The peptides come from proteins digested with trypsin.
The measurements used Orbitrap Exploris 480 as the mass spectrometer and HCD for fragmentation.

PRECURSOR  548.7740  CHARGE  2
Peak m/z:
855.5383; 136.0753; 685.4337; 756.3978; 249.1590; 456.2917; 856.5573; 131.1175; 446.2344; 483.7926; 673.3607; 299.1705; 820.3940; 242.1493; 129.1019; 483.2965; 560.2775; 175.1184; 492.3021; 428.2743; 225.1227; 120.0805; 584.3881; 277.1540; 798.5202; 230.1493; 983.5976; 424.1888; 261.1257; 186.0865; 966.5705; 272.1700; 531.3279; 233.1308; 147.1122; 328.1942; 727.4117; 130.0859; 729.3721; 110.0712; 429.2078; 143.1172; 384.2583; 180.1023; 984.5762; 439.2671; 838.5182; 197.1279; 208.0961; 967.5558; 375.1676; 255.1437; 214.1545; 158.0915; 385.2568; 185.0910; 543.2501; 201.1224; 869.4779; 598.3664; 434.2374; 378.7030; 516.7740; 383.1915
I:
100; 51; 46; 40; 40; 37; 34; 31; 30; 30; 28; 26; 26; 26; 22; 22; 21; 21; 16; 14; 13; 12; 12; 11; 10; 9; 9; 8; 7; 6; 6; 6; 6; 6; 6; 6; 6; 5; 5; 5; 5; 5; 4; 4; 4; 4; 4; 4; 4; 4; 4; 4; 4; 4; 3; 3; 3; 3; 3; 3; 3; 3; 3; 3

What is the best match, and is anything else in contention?
YIM(+15.99)LNPSSR (secure, 99%)

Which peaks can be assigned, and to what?
136.0753 Imm-Y | 158.0915 y(1)-NH3 | 175.1184 y(1) | 249.1590 a(2) | 277.1540 b(2) | 375.1676 internal M(+15.99)LN | 424.1888 b(3) | 429.2078 y(4)-NH3 | 446.2344 y(4) | 516.7740 p-CH4SO 2+ | 543.2501 y(5)-NH3 | 560.2775 y(5) | 673.3607 y(6) | 756.3978 y(7)-CH4SO | 820.3940 y(7) | 869.4779 y(8)-CH4SO

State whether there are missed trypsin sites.
No.